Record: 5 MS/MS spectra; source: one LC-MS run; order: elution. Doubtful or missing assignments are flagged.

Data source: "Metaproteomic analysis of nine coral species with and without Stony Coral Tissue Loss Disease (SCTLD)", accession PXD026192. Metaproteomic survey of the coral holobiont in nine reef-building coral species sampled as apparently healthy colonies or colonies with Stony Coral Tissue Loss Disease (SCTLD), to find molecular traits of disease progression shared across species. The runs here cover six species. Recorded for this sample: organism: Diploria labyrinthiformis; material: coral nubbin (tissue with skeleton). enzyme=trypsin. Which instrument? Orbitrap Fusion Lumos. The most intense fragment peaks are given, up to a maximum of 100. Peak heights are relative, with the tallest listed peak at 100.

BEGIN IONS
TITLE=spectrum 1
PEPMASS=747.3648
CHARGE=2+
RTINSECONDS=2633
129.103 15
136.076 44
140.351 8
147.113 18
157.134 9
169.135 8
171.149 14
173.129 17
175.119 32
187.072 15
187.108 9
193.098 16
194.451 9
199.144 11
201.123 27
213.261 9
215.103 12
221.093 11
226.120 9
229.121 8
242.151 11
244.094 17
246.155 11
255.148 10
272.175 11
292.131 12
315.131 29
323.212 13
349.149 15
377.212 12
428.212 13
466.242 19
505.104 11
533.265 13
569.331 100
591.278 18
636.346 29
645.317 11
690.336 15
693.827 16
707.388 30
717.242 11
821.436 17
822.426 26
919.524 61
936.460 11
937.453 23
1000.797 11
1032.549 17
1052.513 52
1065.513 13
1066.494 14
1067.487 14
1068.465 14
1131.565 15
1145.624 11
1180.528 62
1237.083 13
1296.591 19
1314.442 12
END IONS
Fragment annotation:
- y(1)+, 175.119
- y(2)+, 246.155
- y(4)+, 466.242
- y(6)+, 636.346
- y(7)+, 707.388
- y(8)+, 821.436
- y(9)+, 936.460
- y(10)+, 1065.513
- y(11)+, 1180.528
- b(2)+, 201.123
- b(11)-H2O+, 1067.487
- b(11)-NH3+, 1068.465
- a(2)+, 173.129
- AGI internal, 242.151
- GYA internal, 292.131
- immonium Y, 136.076
Assignment: LSIN[Deamidated]EDNAGIGYAR
Match confidence: 70%
Runners-up: LSINEDN[Deamidated]AGIGYAR (confidence 25%)
The fragments leave the site open.
Measured neutral mass: 1492.715 Da

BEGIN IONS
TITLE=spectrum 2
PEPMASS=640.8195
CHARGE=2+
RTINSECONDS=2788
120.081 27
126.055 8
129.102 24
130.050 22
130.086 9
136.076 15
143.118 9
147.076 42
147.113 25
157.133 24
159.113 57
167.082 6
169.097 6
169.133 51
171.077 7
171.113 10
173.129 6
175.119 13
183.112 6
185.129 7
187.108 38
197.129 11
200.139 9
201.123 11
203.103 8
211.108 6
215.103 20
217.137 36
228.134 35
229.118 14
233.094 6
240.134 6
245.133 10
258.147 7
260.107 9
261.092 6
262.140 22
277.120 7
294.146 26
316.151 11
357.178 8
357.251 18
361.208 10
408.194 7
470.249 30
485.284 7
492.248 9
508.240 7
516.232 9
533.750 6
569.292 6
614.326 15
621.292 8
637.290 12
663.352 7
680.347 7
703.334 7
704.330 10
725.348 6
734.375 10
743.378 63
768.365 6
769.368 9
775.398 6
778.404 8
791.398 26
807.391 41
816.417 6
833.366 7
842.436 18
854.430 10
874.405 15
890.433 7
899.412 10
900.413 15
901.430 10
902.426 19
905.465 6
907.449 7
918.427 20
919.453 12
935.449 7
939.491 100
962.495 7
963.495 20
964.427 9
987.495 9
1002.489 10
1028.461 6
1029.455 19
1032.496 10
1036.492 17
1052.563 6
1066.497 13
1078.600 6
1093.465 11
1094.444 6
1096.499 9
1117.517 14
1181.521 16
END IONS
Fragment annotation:
- y(1)+, 147.076
- y(2)+, 294.146
- y(6)+, 778.404
- y(7)+, 907.449
- y(8)+, 1036.492
- b(2)+, 245.133
- b(7)+, 874.405
- b(8)+, 987.495
- y(1)-NH3+, 130.050
- y(2)-NH3+, 277.120
- y(7)-NH3+, 890.433
- b(9)-NH3+, 1117.517
- a(2)+, 217.137
- immonium F, 120.081
Assignment: LMEEKNELFQ
Match confidence: 99%
Runners-up: none found
Matched intensity: 17%
Measured neutral mass: 1279.624 Da
Residues the ladder does not order: L1-M2, K5-E7

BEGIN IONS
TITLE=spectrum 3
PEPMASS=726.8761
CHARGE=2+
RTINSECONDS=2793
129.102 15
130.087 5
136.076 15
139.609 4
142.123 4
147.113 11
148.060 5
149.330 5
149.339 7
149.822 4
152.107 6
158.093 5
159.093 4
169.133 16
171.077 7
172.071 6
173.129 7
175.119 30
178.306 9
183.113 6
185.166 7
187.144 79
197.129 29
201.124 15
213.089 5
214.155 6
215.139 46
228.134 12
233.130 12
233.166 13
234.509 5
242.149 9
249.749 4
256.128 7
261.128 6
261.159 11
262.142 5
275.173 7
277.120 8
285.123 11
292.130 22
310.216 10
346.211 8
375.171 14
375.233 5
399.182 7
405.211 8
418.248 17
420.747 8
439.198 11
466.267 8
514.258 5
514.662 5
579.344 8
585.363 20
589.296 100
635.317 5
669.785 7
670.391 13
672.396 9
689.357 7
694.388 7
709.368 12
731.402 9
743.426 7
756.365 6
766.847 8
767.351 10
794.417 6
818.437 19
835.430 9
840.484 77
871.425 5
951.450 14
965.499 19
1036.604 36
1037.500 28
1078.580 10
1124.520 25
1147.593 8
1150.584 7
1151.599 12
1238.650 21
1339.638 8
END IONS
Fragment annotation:
- y(1)+, 147.113
- y(3)+, 275.173
- y(4)+, 346.211
- y(8)+, 731.402
- y(9)+, 818.437
- y(10)+, 965.499
- y(11)+, 1078.580
- b(2)+, 228.134
- b(3)+, 375.171
- b(5)+, 635.317
- y(1)-H2O+, 129.102
- y(1)-NH3+, 130.087
Assignment: INM[Oxidation]LFSGTNIAAGK
Match confidence: 90%
Runners-up: none found
Matched intensity: 12%
Measured neutral mass: 1451.738 Da
Residues the ladder does not order: I1-N2, G7-I10, A12-G13

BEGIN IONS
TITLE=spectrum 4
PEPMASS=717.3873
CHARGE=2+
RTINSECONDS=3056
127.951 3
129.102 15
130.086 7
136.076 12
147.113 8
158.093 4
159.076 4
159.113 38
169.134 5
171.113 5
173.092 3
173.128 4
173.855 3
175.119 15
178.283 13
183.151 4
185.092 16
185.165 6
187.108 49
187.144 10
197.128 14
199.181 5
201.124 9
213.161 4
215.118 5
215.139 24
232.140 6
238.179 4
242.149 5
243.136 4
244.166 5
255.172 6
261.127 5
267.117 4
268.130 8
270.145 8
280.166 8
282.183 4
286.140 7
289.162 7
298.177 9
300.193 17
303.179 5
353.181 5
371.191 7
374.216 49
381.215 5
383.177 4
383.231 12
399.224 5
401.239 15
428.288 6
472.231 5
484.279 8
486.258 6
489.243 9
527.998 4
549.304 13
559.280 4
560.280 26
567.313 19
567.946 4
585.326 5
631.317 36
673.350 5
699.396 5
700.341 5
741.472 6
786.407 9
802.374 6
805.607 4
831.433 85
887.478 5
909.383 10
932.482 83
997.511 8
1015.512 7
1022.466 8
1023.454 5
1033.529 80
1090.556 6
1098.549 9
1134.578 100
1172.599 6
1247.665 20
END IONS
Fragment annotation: -
Assignment: no reliable match
Measured neutral mass: 1432.760 Da

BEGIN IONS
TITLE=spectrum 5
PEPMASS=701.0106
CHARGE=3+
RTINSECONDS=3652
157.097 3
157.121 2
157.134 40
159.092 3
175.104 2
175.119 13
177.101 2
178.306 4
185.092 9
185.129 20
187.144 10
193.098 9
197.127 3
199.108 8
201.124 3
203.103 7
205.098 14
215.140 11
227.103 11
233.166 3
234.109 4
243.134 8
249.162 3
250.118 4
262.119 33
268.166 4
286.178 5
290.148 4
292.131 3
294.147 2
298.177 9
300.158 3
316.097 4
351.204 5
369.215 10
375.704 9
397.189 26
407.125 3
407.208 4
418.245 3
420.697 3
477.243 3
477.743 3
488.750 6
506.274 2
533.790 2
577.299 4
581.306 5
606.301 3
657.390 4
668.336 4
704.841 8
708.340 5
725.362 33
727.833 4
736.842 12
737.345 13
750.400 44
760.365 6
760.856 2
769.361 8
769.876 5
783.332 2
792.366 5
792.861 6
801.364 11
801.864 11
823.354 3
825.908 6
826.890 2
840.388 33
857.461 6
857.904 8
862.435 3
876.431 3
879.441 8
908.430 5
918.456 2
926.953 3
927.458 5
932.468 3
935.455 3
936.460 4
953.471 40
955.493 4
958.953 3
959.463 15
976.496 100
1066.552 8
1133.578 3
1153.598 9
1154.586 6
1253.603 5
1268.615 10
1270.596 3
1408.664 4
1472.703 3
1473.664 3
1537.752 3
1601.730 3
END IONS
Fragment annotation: -
Assignment: no peptide assigned
Measured neutral mass: 2100.010 Da